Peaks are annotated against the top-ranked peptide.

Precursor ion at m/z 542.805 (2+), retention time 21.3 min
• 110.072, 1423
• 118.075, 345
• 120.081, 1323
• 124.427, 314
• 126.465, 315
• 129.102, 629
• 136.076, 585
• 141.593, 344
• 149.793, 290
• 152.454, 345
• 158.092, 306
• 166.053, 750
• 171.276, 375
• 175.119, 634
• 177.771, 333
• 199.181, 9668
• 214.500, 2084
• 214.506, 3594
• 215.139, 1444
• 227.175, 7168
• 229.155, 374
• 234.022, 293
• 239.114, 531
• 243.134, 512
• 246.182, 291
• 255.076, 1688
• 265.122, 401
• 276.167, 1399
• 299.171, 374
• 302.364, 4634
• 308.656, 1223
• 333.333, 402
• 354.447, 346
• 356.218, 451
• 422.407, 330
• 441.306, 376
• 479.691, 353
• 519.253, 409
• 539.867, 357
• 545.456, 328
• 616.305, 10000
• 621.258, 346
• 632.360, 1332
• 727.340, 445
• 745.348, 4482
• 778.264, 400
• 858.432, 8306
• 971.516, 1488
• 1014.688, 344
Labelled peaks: 158.092: y1-NH3 | 175.119: y1 | 199.181: a2 | 215.139: internal IE-CO | 227.175: b2 | 243.134: internal IE | 276.167: y2 | 308.656: y5^2 | 356.218: internal LIE | 519.253: y4 | 616.305: y5 | 727.340: y6-H2O | 745.348: y6 | 858.432: y7 | 971.516: y8
Peptide: ILIEPNETR, 99%
Theoretical neutral mass: 1083.5924 Da
Share of listed intensity explained: 64%
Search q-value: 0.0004
Neutral mass: 1083.595 Da
Residues the ladder does not order: N6-E7

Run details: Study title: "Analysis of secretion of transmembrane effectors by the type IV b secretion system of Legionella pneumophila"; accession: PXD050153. Biological source: Legionella pneumophila. Proteins were subjected to digestion with trypsin. MS/MS on Q Exactive, fragmentation by HCD.